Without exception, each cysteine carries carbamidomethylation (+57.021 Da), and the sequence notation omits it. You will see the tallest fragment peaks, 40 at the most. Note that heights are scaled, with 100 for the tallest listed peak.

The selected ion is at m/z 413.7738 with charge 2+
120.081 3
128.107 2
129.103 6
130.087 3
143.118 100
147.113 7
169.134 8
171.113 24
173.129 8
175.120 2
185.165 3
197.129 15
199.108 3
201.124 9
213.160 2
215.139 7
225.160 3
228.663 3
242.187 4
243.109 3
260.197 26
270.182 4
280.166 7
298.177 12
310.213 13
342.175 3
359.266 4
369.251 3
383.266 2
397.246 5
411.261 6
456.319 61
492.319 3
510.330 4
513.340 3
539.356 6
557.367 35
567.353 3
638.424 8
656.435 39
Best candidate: GLVTPVLK
P(correct): 0.99
Close rivals: none in contention
Modified residues: none; Chemical formula: C39H71N9O10; Theoretical neutral mass: 825.5324 Da; Matched intensity: 92%; Backbone bonds with an ion: 6 of 7; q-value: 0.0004; Protein match: Dihydrolipoyllysine-residue succinyltransferase component of 2-oxoglutarate dehydrogenase complex (VC_2086, Q9KQB4); Protein's organism: Vibrio cholerae; Observed mass: 825.533 Da; Residues the ladder does not order: G1-L2
Fragment annotation: {"y1-H2O": 129.10, "y1-NH3": 130.09, "a2": 143.12, "y1": 147.11, "internal PV-CO": 169.13, "b2": 171.11, "internal VT-CO": 173.13, "internal LV-CO": 185.17, "internal PV": 197.13, "internal TP": 199.11, "internal VT": 201.12, "internal LV": 213.16, "y4^2": 228.66, "a3": 242.19, "y2": 260.20, "b3": 270.18, "internal VTP-H2O": 280.17, "internal VTP": 298.18, "internal PVL": 310.21, "y3": 359.27, "internal VTPV": 397.25, "internal LVTP": 411.26, "y4": 456.32, "y5-H2O": 539.36, "y5": 557.37, "b6": 567.35, "y6-H2O": 638.42, "y6": 656.44}

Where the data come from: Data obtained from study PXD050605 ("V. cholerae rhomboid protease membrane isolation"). Species: Vibrio cholerae O1 biovar El Tor str. N16961. Sample conditions: strain: N16961; material: membrane fraction; fraction: gel band 10. The proteins were cleaved with trypsin. Source instrument: Orbitrap Fusion Lumos.